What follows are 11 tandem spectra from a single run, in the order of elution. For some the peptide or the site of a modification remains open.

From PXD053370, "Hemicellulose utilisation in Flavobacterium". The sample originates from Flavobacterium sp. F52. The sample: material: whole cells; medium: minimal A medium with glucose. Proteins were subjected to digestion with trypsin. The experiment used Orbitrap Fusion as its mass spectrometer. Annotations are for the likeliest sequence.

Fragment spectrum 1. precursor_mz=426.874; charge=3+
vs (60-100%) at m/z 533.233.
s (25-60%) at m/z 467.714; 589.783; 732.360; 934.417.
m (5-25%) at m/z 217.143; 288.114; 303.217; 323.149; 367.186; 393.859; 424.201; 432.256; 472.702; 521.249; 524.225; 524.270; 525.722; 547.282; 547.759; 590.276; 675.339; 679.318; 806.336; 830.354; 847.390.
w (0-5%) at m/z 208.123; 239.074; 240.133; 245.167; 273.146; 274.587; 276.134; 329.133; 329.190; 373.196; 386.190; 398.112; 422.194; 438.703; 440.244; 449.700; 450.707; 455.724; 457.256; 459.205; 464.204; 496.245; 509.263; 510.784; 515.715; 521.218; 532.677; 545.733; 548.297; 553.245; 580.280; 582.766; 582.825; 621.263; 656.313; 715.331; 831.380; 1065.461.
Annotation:
303.22 y2+ +KR
432.26 y3+ +E
547.28 y4+ +D
675.34 y5+ +Q
732.36 y6+ +G
847.39 y7+ +D
424.20 y7++
934.42 y8+ +S
467.71 y8++
1065.46 y9+ +M
533.23 y9++
589.78 y10++ +I
715.33 y6-NH3+
830.35 y7-NH3+
459.21 y8-NH3++
524.23 y9-H2O++
Best candidate: VIMSDGQDEKR selected as M+1
Posterior probability: 99%
Modified residues: none

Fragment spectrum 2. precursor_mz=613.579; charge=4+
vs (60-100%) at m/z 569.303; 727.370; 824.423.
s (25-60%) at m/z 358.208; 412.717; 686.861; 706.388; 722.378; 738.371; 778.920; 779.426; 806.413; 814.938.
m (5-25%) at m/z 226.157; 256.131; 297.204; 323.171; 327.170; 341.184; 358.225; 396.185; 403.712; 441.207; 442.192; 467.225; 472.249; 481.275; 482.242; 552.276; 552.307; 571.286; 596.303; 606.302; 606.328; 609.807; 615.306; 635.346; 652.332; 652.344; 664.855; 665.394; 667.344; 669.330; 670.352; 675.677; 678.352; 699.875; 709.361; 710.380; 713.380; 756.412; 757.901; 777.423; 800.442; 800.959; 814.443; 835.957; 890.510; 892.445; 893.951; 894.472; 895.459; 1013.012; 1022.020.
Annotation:
358.21 y3+ +PNK
472.25 y4+ +N
569.30 y5+ +P
670.35 y6+ +T
727.37 y7+ +G
824.42 y8+ +P
412.72 y8++
895.46 y9+ +A
893.95 y19++
596.30 y19+++
665.39 b7+
890.51 b10+ +PGA
481.28 b16+++
778.92 b17++ +N(+0.98)
814.44 b18++ +A
341.18 y3-NH3+
552.28 y5-NH3+
652.34 y6-H2O+
327.17 y6-NH3++
709.36 y7-H2O+
806.41 y8-H2O+
403.71 y8-H2O++
1013.01 y22-NH3++
323.17 int PGAP
442.19 int PATGN(+0.98)
467.23 int PGTPN
779.43 b17++ isotope
814.94 b18++ isotope
Best candidate: IAPKPGTPGAPKPATGN(+0.98)APGTPNPNK
Posterior probability: 80%

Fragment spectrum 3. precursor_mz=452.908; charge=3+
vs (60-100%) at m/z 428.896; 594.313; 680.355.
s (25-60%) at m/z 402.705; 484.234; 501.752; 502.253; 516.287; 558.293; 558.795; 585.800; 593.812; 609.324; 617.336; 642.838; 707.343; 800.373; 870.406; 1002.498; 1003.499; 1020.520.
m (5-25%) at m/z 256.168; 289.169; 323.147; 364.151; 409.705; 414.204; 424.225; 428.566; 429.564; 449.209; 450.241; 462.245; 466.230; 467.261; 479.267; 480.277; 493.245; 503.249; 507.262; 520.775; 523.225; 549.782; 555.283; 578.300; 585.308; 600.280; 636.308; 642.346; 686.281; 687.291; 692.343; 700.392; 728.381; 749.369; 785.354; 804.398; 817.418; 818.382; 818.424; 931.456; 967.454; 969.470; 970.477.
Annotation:
609.32 y5+
680.36 y6+ +A
931.46 y8+ +NH
466.23 y8++
1002.50 y9+ +A
501.75 y9++
558.29 y10++ +I
593.81 y11++ +A
642.35 y12++ +P
817.42 b9+
493.25 y9-NH3++
549.78 y10-NH3++
585.31 y11-NH3++
728.38 b8-H2O+
323.15 int ANH
467.26 int PAIAN
502.25 y9++ isotope
558.80 y10++ isotope
594.31 y11++ isotope
818.42 b9+ isotope
1003.50 y9+ isotope
Best candidate: APAIANHAAYVEK selected as M+2
Posterior probability: 99%
Modified residues: none

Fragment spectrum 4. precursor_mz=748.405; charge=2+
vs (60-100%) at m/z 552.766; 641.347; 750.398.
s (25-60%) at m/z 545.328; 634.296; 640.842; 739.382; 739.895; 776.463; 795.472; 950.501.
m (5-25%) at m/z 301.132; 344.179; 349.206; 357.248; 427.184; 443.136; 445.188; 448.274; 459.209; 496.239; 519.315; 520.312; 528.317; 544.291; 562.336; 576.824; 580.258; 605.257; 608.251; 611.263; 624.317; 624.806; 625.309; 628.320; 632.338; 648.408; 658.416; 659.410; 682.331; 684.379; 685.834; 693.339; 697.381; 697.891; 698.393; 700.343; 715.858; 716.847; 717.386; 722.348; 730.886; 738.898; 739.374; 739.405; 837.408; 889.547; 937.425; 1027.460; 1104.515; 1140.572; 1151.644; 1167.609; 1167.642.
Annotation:
349.21 y3+ +TTK
448.27 y4+ +V
545.33 y5+ +P
658.42 y6+ +L
795.47 y7+ +H
1151.64 y10+ +DLQ
640.84 y11++ +E
697.38 y12++ +L
344.18 b3+ +TLE
459.21 b4+ +D
700.34 b6+ +LQ
837.41 b7+ +H
950.50 b8+ +L
632.34 y11-NH3++
682.33 b6-H2O+
738.90 prec-H2O++
739.41 prec-NH3++
641.35 y11++ isotope
Best candidate: TLEDLQHLPVTTK selected as M+1
Posterior probability: 90%
Modified residues: none

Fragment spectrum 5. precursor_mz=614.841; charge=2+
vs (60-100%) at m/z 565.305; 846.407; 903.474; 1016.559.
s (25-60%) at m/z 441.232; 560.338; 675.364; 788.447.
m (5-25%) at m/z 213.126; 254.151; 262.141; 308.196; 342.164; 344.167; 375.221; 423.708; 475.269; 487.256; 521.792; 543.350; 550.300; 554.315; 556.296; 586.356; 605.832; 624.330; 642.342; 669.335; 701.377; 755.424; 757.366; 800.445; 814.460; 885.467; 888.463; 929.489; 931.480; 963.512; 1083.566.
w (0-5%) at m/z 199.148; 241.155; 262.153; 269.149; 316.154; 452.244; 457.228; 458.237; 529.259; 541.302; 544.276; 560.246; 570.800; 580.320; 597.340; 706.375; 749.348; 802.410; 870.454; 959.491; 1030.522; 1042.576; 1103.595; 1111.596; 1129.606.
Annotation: nothing assigned
Best candidate: unassigned

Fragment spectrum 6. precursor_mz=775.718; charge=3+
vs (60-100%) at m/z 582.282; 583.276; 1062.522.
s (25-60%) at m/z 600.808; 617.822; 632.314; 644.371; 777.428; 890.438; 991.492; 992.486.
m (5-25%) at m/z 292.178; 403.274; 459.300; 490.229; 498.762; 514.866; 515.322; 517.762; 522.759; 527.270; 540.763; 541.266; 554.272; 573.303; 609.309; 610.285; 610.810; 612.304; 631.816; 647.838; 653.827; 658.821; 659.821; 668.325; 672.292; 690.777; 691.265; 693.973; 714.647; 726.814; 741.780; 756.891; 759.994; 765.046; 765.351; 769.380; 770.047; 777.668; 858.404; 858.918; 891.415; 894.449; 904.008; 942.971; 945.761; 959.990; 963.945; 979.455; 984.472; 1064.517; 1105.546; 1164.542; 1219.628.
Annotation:
515.32 y4+
644.37 y5+ +E
890.44 y7+ +DM
991.49 y8+ +T
1062.52 y9+ +A
858.92 y17++
609.31 b5+
554.27 b11++
1164.54 b12+ +G
632.31 b13++ +V
522.76 y9-H2O++
600.81 y11-H2O++
658.82 b14-H2O++
770.05 prec-NH3+++
992.49 y8+ isotope
Best candidate: VMIHQPSGGAQ(+0.98)GVATDMEINLR
Posterior probability: 35%
Could also be: VMIHQPSGGAQGVATDMEINLR selected as M+1 20%; VMIHQ(+0.98)PSGGAQGVATDMEINLR 5%

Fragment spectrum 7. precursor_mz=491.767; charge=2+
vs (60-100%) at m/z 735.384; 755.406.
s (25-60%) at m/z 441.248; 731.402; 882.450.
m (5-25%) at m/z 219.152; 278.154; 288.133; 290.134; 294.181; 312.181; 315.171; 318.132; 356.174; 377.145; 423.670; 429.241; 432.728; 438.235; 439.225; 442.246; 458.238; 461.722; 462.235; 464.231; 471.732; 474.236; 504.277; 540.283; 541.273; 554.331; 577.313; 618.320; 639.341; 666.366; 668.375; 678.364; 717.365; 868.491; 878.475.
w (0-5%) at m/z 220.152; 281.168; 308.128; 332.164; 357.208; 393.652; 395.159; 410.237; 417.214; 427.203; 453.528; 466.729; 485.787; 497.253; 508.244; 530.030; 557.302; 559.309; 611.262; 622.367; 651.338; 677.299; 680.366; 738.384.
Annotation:
278.15 y2+ +MK
464.23 y3+ +W
577.31 y4+ +I
678.36 y5+ +T
735.38 y6+ +G
882.45 y7+ +F
559.31 y4-H2O+
717.37 y6-H2O+
432.73 y7-H2O++
219.15 a2+
458.24 int GTIW
Best candidate: VFGTIWMK selected as M+1
Posterior probability: 99%
Modified residues: none

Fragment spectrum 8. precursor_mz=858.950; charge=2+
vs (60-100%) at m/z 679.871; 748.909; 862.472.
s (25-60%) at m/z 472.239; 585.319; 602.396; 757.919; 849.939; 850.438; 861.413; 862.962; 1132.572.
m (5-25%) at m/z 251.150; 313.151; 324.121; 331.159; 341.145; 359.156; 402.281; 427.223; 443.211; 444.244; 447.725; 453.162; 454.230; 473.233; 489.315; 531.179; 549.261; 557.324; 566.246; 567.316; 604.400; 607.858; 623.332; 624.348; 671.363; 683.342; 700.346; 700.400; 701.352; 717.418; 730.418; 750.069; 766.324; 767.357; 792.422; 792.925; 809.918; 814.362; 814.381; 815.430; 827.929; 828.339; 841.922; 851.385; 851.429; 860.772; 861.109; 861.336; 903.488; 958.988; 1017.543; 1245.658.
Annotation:
402.28 y3+ +VKR
489.32 y4+ +S
602.40 y5+ +L
717.42 y6+ +D
903.49 y7+ +W
1017.54 y8+ +N
1132.57 y9+ +D
1245.66 y10+ +L
623.33 y10++
679.87 y11++ +I
757.92 y13++ +GV
815.43 y14++ +N(+0.98)
359.16 b4+
472.24 b5+ +I
585.32 b6+ +L
700.35 b7+ +D
814.38 b8+ +N
700.40 y6-NH3+
671.36 y11-NH3++
748.91 y13-H2O++
341.15 b4-H2O+
454.23 b5-H2O+
567.32 b6-H2O+
331.16 a4+
444.24 a5+
557.32 a6+
849.94 prec-H2O++
850.44 prec-NH3++
531.18 int DNWD
Best candidate: SN(+0.98)GVILDNWDLSVKR
Posterior probability: 99%
Modified residues: deamidation on N2

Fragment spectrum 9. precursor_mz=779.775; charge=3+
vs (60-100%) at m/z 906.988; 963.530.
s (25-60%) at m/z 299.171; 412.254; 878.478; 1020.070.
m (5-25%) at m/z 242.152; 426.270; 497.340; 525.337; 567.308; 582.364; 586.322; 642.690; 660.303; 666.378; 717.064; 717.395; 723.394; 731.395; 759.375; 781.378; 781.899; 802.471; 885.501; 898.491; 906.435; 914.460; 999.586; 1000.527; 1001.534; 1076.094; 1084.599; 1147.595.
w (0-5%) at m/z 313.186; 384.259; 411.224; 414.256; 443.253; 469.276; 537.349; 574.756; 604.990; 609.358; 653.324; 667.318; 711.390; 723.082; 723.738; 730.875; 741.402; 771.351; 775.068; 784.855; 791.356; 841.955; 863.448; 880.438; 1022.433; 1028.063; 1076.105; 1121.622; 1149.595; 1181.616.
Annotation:
885.50 y8+
443.25 y8++
1000.53 y9+ +N(+0.98)
1147.60 y10+ +F
878.48 y16++
906.99 y17++ +G
963.53 y18++ +I
1020.07 y19++ +I
299.17 b3+ +VAQ
412.25 b4+ +I
525.34 b5+ +I
582.36 b6+ +G
384.26 a4+
497.34 a5+
313.19 int AQI
411.22 int PVVD
426.27 int AQII
609.36 int PVVDVV
1001.53 y9+ isotope
Best candidate: VAQIIGPVVDVVFN(+0.98)GKDVELPK
Posterior probability: 90%
Modified residues: deamidation on N14

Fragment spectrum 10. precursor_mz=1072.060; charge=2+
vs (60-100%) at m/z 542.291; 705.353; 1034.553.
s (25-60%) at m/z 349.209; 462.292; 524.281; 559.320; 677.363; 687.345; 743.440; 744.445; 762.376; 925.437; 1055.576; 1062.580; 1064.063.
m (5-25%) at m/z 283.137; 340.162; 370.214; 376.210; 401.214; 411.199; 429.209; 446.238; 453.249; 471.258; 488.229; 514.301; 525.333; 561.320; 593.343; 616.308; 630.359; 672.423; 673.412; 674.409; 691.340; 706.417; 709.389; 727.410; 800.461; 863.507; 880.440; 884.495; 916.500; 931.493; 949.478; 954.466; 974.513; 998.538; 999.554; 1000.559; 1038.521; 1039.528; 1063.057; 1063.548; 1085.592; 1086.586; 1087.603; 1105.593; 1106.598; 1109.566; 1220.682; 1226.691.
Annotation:
349.21 y3+ +TTK
462.29 y4+ +I
593.34 y5+ +M
706.42 y6+ +L
1034.55 y10+
1105.59 y11+ +A
429.21 b6+
542.29 b7+ +L
705.35 b8+ +Y
762.38 b9+ +G
925.44 b10+ +Y
1038.52 b11+ +L
1109.57 b12+ +A
340.16 b5-H2O+
411.20 b6-H2O+
524.28 b7-H2O+
687.35 b8-H2O+
401.21 a6+
514.30 a7+
677.36 a8+
1063.06 prec-H2O++
1063.55 prec-NH3++
1039.53 b11+ isotope
1106.60 y11+ isotope
Best candidate: GAAASALYGYLAGN(+0.98)GVLMITTK
Posterior probability: 90%
Modified residues: deamidation on N14

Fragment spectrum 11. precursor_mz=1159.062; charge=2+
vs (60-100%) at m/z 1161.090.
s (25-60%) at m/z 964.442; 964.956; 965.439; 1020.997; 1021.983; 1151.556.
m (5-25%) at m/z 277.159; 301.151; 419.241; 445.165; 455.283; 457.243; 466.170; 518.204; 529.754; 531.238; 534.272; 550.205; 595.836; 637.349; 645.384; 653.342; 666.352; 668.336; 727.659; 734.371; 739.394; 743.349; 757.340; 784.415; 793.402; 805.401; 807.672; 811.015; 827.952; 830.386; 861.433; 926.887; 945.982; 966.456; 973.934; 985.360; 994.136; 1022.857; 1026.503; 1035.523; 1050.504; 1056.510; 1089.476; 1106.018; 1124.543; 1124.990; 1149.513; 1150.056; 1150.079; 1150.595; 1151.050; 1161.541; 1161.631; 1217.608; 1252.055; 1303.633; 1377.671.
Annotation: nothing assigned
Best candidate: no reliable match